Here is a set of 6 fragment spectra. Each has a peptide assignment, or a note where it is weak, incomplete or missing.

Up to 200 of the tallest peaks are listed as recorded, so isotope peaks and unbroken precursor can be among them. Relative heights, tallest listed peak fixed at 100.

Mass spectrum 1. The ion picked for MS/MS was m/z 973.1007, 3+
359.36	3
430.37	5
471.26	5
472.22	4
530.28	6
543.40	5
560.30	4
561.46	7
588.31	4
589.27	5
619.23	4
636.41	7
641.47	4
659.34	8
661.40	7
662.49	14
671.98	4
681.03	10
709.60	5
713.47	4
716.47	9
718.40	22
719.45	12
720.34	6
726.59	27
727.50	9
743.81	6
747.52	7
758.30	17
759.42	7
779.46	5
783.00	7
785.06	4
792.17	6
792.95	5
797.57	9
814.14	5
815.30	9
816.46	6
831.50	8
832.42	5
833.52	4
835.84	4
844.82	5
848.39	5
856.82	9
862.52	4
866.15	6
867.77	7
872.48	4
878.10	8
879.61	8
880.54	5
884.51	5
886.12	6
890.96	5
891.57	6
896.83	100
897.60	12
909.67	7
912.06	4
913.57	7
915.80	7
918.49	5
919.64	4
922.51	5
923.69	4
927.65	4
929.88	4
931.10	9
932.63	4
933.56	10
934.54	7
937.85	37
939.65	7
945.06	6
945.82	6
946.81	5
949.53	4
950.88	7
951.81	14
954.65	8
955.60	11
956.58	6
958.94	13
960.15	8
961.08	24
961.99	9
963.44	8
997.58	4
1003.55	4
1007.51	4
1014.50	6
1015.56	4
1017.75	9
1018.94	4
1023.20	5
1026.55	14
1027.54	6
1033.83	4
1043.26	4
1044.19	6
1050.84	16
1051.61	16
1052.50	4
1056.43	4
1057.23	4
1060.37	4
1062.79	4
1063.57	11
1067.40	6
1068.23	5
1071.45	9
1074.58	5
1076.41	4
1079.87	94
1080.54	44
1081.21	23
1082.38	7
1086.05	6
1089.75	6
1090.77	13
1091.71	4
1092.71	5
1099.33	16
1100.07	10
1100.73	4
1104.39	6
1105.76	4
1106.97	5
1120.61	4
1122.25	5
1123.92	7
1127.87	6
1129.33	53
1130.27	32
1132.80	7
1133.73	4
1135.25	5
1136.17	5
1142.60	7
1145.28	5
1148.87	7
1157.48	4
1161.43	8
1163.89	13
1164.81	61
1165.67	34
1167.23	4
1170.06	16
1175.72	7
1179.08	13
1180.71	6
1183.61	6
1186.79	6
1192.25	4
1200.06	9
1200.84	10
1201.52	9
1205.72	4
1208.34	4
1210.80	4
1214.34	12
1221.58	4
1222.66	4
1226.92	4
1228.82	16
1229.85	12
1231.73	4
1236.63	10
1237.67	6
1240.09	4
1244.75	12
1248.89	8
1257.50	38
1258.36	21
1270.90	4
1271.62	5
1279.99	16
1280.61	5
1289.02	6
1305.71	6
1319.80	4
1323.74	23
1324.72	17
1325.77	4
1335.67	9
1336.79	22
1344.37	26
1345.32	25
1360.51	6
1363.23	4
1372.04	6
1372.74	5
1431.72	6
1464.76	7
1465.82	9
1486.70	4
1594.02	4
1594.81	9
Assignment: IVEADTSDDQTNAAYSGSDETWMALAR
Confidence: probable, 90%
Runners-up: none
Error: +2.8 ppm
Explained intensity: 11%
Order not shown by the fragments: I1-N12, G17-E20, T21-W22, A24-L25, A26-R27
Matched peaks: 1323.74 y(12), 1336.79 b(25)(2+), 1324.72 y(12) M+1, 1170.06 b(22)-H2O(2+), 662.49 y(12)(2+), 1026.55 b(20)-H2O(2+), 1179.08 b(22)(2+), 681.03 b(13)(2+), 1236.63 y(11), 716.47 b(14)(2+) or b(7), 1594.81 b(15), 815.30 y(15)(2+), 831.50 b(8) or y(7)-NH3, 1360.51 b(13), 1237.67 y(11) M+1, 1431.72 b(14), 430.37 y(4), 848.39 y(7), 1486.70 y(13)

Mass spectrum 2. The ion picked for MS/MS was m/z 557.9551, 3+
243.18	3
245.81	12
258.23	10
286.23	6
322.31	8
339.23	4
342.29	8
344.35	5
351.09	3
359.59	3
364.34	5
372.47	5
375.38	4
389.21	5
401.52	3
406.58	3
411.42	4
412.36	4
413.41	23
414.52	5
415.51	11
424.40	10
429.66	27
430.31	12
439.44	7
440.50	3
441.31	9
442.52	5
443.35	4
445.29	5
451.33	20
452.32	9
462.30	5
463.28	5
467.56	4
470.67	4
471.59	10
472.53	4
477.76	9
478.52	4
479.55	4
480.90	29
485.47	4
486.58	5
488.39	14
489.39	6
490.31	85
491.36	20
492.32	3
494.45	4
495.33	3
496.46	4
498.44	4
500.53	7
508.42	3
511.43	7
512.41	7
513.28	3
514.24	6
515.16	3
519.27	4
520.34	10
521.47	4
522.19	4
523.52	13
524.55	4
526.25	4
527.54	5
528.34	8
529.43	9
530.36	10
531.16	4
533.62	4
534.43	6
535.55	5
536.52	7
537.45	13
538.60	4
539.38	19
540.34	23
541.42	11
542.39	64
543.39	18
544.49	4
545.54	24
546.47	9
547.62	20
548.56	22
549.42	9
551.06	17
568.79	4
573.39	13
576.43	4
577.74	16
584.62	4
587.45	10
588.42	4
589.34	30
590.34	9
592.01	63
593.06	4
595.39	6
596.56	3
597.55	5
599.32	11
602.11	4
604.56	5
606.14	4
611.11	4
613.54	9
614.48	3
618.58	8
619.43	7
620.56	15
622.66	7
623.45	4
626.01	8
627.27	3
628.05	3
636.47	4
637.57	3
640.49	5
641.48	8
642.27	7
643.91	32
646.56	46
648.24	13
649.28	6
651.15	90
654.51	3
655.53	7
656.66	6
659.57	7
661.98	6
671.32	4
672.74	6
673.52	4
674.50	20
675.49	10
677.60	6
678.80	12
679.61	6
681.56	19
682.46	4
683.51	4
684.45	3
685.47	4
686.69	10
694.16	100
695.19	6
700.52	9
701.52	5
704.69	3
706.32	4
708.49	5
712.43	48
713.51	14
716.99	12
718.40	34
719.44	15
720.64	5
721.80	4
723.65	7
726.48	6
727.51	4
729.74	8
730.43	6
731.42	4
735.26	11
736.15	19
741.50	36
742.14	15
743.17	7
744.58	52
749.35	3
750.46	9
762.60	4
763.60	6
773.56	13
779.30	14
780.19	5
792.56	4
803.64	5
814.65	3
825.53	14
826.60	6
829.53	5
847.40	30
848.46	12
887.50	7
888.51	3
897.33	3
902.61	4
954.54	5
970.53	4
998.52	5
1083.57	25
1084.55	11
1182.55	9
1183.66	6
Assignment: AIEDLGLLEEVPMDK
Confidence: confident, 99%
Runners-up: none
Error: -0.1 ppm
Explained intensity: 30%
Order not shown by the fragments: A1-I2, E3-G6, P12-K15
Matched peaks: 490.31 y(4), 542.39 b(10)(2+) or b(5), 592.01 b(11)(2+), 744.58 y(13)(2+), 712.43 b(7), 718.40 y(6), 847.40 y(7), 589.34 y(5), 480.90 y(8)(2+), 1083.57 b(10), 413.41 b(8)(2+), 491.36 y(4) M+1, 719.44 y(6) M+1, 825.53 b(8), 713.51 b(7) M+1, 537.45 y(9)(2+), 245.81 y(4)(2+), 848.46 y(7) M+1, 599.32 b(6), 1084.55 b(10) M+1, 424.40 y(7)(2+), 477.76 b(9)(2+), 590.34 y(5) M+1, 826.60 b(8) M+1, 954.54 b(9)

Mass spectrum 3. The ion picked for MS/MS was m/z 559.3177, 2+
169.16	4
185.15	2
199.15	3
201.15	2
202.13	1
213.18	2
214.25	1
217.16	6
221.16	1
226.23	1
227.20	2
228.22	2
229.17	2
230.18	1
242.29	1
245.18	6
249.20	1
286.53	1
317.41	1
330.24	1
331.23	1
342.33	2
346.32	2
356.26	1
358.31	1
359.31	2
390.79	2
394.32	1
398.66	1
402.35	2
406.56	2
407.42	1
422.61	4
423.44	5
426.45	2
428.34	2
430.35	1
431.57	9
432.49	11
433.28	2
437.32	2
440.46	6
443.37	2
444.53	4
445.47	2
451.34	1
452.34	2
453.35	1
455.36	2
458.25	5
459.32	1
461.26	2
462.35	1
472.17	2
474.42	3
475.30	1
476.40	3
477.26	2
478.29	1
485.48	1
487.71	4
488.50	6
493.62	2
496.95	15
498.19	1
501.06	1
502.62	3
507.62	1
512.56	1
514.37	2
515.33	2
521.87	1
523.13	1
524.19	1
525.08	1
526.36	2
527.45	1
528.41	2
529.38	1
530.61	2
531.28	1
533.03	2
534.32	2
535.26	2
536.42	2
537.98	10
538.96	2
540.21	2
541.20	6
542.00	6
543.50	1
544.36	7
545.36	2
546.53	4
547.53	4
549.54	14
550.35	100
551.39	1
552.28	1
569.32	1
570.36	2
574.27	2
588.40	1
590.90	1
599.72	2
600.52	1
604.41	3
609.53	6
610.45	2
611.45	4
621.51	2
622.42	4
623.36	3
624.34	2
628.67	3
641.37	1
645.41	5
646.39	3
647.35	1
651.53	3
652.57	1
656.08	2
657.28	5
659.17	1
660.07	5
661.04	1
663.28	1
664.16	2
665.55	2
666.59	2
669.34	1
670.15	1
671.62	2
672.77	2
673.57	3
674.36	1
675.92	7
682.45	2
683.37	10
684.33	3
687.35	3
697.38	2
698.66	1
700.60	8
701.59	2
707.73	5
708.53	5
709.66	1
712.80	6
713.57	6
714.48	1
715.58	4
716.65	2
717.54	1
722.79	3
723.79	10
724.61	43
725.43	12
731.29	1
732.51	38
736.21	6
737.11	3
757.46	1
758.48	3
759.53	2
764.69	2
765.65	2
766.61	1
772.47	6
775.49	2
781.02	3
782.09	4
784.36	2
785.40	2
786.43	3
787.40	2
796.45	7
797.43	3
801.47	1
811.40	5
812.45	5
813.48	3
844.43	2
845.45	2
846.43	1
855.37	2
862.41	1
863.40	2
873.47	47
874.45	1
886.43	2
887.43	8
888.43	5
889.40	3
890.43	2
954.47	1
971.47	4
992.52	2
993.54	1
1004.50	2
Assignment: LMTDILNGIK
Confidence: confident, 99%
Runners-up: none
Error: -0.4 ppm
Explained intensity: 24%
Order not shown by the fragments: L1-M2, D4-I5, N7-I9
Matched peaks: 550.35 precursor-H2O(2+), 873.47 y(8), 544.36 y(5), 217.16 a(2), 245.18 b(2), 772.47 y(7), 971.47 b(9), 687.35 b(6), 227.20 b(2)-H2O, 574.27 b(5), 545.36 y(5) M+1, 874.45 y(8) M+1

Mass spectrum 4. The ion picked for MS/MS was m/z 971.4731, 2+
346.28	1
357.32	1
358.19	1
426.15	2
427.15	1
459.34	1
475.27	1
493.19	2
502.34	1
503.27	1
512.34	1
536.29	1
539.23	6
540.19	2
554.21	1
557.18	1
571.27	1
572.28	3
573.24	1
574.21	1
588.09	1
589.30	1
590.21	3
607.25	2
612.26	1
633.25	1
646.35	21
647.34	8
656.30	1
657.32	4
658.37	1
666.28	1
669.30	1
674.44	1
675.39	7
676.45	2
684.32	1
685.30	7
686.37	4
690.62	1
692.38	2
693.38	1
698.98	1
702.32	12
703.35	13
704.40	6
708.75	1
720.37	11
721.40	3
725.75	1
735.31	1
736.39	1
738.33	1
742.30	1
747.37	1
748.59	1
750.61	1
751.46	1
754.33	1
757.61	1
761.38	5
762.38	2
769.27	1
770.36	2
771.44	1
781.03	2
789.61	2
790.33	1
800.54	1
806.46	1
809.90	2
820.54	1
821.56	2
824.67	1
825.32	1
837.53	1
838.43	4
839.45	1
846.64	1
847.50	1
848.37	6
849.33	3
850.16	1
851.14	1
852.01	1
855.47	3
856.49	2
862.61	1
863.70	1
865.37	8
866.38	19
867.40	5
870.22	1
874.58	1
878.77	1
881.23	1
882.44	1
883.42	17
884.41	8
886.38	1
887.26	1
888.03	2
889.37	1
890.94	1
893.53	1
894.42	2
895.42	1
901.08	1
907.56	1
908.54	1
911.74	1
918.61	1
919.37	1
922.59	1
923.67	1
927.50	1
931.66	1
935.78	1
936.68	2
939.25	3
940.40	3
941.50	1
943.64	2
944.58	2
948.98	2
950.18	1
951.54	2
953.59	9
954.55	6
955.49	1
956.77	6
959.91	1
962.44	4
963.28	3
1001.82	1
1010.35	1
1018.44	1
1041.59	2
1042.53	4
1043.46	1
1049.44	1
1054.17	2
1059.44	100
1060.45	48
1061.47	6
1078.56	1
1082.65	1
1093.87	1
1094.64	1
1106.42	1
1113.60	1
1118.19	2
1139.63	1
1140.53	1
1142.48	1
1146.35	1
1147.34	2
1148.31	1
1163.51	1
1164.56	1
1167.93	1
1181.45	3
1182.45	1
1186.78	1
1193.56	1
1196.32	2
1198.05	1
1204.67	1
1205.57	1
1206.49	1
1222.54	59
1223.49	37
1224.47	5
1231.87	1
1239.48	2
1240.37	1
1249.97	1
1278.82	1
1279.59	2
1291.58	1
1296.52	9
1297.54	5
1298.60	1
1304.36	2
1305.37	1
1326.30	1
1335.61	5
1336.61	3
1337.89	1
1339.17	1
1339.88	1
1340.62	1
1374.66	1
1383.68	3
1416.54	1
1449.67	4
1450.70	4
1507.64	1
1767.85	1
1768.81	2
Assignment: YSIENIYPNSDPNFLR
Confidence: confident, 99%
Runners-up: none
Error: +2.5 ppm
Explained intensity: 63%
Order not shown by the fragments: Y1-E4, P8-N9, P12-R16
Matched peaks: 1059.44 y(9), 1222.54 y(10), 1060.45 y(9) M+1, 1223.49 y(10) M+1, 646.35 y(5), 866.38 b(7)-NH3, 883.42 b(7), 703.35 b(6)-NH3, 702.32 b(6)-H2O, 720.37 b(6), 1296.52 b(11), 647.34 y(5) M+1, 865.37 b(7)-H2O, 884.41 b(7) M+1, 848.37 y(7), 704.40 b(6)-NH3 M+1, 1297.54 b(11) M+1, 761.38 y(6), 1335.61 y(11), 867.40 b(7)-NH3 M+1, 1450.70 y(12) M+1, 1449.67 y(12), 1042.53 y(9)-NH3, 590.21 b(5)-NH3, 1181.45 b(10), 855.47 a(7), 721.40 b(6) M+1, 1336.61 y(11) M+1, 849.33 y(7) M+1, 944.58 y(8)-H2O, 762.38 y(6) M+1, 1043.46 y(9)-NH3 M+1, 1182.45 b(10) M+1

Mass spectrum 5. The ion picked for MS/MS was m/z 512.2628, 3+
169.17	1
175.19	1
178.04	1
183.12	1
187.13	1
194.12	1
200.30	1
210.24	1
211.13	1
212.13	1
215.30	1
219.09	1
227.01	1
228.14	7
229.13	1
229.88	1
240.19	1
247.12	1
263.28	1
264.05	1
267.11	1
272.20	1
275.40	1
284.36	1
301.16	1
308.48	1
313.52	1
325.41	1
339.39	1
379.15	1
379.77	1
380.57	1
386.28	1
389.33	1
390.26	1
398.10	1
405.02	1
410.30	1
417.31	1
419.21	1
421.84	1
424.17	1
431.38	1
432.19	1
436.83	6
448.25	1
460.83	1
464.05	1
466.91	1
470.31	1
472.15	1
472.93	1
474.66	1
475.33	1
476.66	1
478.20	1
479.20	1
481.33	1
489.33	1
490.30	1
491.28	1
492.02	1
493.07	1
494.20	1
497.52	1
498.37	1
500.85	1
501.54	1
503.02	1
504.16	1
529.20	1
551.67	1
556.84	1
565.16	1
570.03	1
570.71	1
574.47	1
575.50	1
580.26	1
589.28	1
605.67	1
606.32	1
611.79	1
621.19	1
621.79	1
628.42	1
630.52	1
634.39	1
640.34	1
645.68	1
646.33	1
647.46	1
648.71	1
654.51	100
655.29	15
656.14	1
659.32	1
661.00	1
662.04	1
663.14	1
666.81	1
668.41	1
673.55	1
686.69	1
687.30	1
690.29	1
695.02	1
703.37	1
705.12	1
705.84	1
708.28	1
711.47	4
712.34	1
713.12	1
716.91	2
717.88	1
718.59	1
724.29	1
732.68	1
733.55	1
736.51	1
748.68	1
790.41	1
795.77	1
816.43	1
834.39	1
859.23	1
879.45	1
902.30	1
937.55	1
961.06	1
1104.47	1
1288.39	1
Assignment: INPANYSEKELEK
Confidence: possible, 60%
Runners-up: none
Matched peaks: 654.51 y(11)(2+), 228.14 b(2), 711.47 y(12)(2+)

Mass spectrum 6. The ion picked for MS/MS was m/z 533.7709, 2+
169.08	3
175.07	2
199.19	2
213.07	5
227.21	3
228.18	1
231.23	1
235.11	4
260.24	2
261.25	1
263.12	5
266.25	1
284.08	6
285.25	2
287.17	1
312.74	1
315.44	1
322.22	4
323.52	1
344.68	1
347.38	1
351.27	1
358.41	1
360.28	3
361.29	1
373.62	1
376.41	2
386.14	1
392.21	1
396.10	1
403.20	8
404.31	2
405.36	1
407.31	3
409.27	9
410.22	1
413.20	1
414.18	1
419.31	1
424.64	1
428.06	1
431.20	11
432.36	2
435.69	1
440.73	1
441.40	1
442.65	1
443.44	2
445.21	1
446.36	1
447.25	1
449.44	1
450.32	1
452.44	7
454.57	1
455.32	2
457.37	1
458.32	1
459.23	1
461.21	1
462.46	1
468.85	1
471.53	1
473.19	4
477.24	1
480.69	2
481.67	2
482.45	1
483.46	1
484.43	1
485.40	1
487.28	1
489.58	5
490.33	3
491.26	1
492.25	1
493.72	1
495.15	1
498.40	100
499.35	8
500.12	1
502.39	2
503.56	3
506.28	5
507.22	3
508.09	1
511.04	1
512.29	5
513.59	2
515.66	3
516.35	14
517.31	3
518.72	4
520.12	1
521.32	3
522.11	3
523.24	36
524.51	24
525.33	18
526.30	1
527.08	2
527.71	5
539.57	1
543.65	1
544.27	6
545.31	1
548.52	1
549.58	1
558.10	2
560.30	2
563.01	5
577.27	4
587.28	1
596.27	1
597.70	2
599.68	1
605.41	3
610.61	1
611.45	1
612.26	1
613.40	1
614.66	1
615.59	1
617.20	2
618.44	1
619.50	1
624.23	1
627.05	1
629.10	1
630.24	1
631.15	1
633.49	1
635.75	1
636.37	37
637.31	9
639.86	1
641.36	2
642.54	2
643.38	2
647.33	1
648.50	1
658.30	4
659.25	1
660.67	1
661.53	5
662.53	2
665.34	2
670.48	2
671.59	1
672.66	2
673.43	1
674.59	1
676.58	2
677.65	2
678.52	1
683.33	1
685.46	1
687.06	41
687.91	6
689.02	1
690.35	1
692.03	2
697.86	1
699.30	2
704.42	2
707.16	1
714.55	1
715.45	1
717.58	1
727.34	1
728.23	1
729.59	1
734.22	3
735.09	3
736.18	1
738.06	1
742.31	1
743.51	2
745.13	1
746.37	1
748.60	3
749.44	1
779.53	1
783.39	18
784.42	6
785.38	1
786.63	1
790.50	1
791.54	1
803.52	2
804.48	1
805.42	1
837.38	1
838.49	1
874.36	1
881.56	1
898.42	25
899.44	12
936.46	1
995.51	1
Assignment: APDFINSFR
Confidence: confident, 99%
Runners-up: none
Error: +2.7 ppm
Explained intensity: 50%
Order not shown by the fragments: F8-R9
Matched peaks: 498.40 y(8)(2+), 636.37 y(5), 523.24 y(4), 898.42 y(7), 524.51 precursor-H2O(2+), 783.39 y(6), 516.35 a(5), 899.44 y(7) M+1, 431.20 b(4), 409.27 y(3), 637.31 y(5) M+1, 403.20 a(4), 284.08 b(3), 784.42 y(6) M+1, 544.27 b(5), 506.28 y(4)-NH3, 658.30 b(6), 322.22 y(2), 169.08 b(2), 432.36 b(4) M+1, 410.22 y(3) M+1, 659.25 b(6) M+1, 545.31 b(5) M+1

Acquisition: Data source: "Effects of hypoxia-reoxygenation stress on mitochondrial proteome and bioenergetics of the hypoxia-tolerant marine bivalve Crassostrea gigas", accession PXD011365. The sample was obtained from Magallana gigas. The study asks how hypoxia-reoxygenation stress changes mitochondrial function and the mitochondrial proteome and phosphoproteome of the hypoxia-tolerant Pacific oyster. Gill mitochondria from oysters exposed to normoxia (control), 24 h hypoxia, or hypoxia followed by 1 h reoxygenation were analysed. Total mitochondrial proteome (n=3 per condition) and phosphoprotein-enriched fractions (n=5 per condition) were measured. Peptides were produced with trypsin as the protease. MS2 resolution: low (0.5 m/z tolerance).